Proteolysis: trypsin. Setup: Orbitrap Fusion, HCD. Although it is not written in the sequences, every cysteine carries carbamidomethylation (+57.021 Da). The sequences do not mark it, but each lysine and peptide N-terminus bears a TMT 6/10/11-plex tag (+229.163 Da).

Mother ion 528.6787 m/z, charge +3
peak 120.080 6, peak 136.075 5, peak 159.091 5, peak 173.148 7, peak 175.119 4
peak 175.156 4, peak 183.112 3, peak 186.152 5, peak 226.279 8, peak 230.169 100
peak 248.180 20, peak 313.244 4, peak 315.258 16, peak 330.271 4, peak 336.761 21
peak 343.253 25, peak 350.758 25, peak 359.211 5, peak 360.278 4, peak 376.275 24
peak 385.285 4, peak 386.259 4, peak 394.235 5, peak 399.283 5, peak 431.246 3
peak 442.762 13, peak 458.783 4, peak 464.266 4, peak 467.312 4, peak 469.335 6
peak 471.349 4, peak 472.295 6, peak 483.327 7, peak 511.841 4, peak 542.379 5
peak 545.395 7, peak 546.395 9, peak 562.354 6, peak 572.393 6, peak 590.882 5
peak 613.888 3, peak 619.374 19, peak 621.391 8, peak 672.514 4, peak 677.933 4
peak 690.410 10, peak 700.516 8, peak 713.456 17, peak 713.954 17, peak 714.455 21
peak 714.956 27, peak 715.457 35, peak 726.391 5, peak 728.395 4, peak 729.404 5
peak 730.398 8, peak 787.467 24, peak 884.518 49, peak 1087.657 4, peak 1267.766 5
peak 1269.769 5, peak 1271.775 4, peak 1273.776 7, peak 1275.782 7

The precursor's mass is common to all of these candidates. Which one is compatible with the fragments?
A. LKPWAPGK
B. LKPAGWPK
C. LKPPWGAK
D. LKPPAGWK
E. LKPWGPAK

Answer: D, LKPPAGWK.

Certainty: high, 99%
Annotated peaks: 159.091 immonium W | 230.169 cleaved tag | 315.258 a1 | 343.253 b1 | 350.758 b2 2+ | 376.275 y1 | 394.235 y5 2+ | 399.283 b3 2+ | 442.762 y6 2+ | 483.327 b5 2+ | 511.841 b6 2+ | 562.354 y2 | 619.374 y3 | 621.391 y7 2+ | 672.514 a2 | 690.410 y4 | 700.516 b2 | 787.467 y5 | 884.518 y6